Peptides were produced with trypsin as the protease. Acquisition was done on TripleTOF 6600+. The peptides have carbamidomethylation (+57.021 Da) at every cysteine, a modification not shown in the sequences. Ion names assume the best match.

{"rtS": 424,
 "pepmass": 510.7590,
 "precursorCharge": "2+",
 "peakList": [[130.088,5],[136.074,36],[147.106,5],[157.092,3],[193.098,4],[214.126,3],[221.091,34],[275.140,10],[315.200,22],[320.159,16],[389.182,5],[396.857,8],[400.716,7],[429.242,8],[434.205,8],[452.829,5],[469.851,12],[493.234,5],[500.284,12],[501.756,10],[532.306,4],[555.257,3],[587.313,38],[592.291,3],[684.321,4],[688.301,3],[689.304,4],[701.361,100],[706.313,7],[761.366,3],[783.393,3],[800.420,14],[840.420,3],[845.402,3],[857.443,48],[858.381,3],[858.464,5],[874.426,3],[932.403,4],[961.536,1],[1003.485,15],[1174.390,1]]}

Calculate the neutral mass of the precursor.
Taking the proton mass 1.00728 off the m/z and then multiplying by 2 gives 1019.503 Da.

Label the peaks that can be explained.
mz,ion
130.088,y1-NH3
136.074,imm(Y)
193.098,a2
221.091,b2
315.200,y3
320.159,b3
400.716,y8^2
429.242,y4
434.205,b4
500.284,y5
501.756,prec-H2O^2
587.313,y6
684.321,y7-NH3
688.301,b7-H2O
701.361,y7
706.313,b7
783.393,y8-NH3
800.420,y8
840.420,y9-NH3
857.443,y9

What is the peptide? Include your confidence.
YGVNSANPAK (confidence 0.99)

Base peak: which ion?
Ion y7 is the peak at m/z 701.361: the last 7 residues (NSANPAK), charge 1+.

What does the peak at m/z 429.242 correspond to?
The ion at m/z 429.242 is y4, corresponding to the last 4 residues (NPAK), charge 1+.

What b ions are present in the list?
b2, b3, b4 and b7.